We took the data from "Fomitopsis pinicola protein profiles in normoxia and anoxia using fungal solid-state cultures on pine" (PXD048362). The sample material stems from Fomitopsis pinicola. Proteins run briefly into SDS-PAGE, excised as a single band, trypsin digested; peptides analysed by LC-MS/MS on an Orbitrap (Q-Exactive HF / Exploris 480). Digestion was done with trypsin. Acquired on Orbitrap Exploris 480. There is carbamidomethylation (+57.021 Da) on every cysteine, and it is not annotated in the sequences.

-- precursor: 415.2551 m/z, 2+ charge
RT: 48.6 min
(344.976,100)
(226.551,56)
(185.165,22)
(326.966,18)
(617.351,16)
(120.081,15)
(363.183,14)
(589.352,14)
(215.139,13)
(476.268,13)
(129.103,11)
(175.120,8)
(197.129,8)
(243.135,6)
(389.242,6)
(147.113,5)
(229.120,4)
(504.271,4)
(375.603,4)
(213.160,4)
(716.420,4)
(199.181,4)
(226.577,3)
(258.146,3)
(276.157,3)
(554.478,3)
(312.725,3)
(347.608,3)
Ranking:
  LVIDLEK (prob. 99%)
Elemental formula: C38H68N8O12 | Calculated mass: 828.4957 Da | Precursor error: -0.0 ppm | Explained intensity: 21% | Cleavages seen: 6 of 6 | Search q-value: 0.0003 | Neutral mass: 828.496 Da
Marked peaks:
mz,ion
129.10,y1-18
147.11,y1
185.17,a2
213.16,b2
258.15,y2-18
276.16,y2
389.24,y3
504.27,y4
617.35,y5
716.42,y6